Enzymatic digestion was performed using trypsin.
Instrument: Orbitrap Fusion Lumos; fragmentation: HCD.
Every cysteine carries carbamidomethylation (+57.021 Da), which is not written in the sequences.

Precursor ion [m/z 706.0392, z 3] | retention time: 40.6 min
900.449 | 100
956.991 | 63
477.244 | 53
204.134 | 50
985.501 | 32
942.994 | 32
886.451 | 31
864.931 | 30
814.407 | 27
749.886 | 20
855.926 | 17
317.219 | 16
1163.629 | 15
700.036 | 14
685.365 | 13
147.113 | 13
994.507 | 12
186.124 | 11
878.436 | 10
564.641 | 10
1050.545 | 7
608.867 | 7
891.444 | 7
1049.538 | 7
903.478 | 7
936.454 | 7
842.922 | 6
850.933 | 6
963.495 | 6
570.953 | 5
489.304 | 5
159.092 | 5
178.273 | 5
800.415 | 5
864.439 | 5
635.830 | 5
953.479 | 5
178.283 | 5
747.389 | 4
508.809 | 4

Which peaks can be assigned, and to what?
y1 147.113
y2-18 186.124
y2 204.134
y3 317.219
b8(2+) 477.244
y5 489.304
b11(2+) 635.830
b12(2+) 685.365
parent-18(3+) 700.036
y7 747.389
b13(2+) 749.886
b14(2+) 814.407
b15-18(2+) 855.926
b15(2+) 864.931
y9-17 886.451
b16-18(2+) 891.444
b16(2+) 900.449
y9 903.478
b8-17 936.454
b8 953.479
b17(2+) 956.991
b18(2+) 985.501
b9-17 1049.538
y10 1050.545
y11 1163.629

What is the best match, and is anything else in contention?
(pyro)-QLAERRTDIFGVEETAIGK 0.99

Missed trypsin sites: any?
2, C-terminal to R5 and R6.

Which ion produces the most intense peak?
m/z 900.449 is due to b16(2+), that is, the first 16 residues (QLAERRTDIFGVEETA), charge 2+.